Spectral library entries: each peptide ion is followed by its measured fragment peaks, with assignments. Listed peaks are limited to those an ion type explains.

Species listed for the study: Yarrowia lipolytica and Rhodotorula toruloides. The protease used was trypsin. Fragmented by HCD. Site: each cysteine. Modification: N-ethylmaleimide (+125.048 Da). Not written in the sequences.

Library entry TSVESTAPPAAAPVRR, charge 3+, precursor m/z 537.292
[
#1 143.081	0.021 <internal AA>
#2 159.112	0.043 <internal SV-CO>
#3 161.092	0.089 <a2>
#4 171.076	0.047 <b2-H2O>
#5 175.118	0.068 <y1>
#6 187.107	0.020 <internal SV>
#7 189.086	0.114 <b2>
#8 201.123	0.050 <internal VE-CO>
#9 229.118	0.074 <internal VE>
#10 270.144	0.170 <b3-H2O>
#11 288.155	0.031 <b3>
#12 316.151	0.021 <internal SVE>
#13 399.188	0.020 <b4-H2O>
#14 417.197	0.040 <b4>
#15 419.258	0.049 <y8++>
#16 459.270	0.059 <y9-NH3++>
#17 467.782	0.510 <y9++>
#18 503.300	0.234 <y10++>
#19 531.287	0.037 <precursor-H2O+++>
#20 544.821	0.018 <y11-H2O++>
#21 553.825	0.286 <y11++>
#22 588.334	0.037 <y12-H2O++>
#23 597.340	0.942 <y12++>
#24 652.856	0.201 <y13-H2O++>
#25 661.861	1.000 <y13++>
#26 711.396	0.441 <y14++>
#27 754.910	0.069 <y15++>
#28 837.503	0.039 <y8>
#29 934.559	0.038 <y9>
]
Estimated probability: 0.99